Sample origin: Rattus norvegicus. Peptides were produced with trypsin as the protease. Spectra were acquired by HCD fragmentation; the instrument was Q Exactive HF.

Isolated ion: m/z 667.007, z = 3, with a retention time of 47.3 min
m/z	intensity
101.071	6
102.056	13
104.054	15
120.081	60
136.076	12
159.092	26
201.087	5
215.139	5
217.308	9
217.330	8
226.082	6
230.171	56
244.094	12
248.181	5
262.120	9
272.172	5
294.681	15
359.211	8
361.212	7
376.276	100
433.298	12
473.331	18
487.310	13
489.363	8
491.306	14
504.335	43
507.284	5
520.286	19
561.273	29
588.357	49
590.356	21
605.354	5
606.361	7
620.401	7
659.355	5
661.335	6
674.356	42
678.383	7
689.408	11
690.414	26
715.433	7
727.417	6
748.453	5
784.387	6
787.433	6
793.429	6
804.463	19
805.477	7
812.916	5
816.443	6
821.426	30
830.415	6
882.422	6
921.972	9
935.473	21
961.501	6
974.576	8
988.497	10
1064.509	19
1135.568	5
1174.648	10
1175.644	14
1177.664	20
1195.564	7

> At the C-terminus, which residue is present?
K, lysine.

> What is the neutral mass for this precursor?
Evaluating 3 × (m/z − 1.00728) gives 1997.999 Da.

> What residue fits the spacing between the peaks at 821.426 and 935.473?
The interval measures 114.047 and matches asparagine (N), residue mass 114.043.

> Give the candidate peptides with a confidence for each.
  [TMT6plex]-SEDLFNEMNWQK[TMT6plex], very strong, 99%

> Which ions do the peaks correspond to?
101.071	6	Imm-Q
102.056	13	Imm-E
104.054	15	Imm-M
120.081	60	Imm-F
136.076	12	none
159.092	26	Imm-W
201.087	5	none
215.139	5	none
217.308	9	none
217.330	8	none
226.082	6	NE-18 internal
230.171	56	whole tag
244.094	12	NE internal
248.181	5	none
262.120	9	FN internal
272.172	5	none
294.681	15	none
359.211	8	none
361.212	7	none
376.276	100	y1
433.298	12	none
473.331	18	none
487.310	13	y2-17
489.363	8	none
491.306	14	none
504.335	43	y2
507.284	5	none
520.286	19	none
561.273	29	b3
588.357	49	none
590.356	21	none
605.354	5	none
606.361	7	none
620.401	7	none
659.355	5	none
661.335	6	p-17^3
674.356	42	b4
678.383	7	none
689.408	11	none
690.414	26	y3
715.433	7	none
727.417	6	none
748.453	5	none
784.387	6	none
787.433	6	y4-17
793.429	6	a5
804.463	19	y4
805.477	7	none
812.916	5	none
816.443	6	none
821.426	30	b5
830.415	6	none
882.422	6	none
921.972	9	none
935.473	21	b6
961.501	6	none
974.576	8	none
988.497	10	none
1064.509	19	b7
1135.568	5	none
1174.648	10	none
1175.644	14	none
1177.664	20	none
1195.564	7	none

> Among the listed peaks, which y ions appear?
y1, y2, y3 and y4.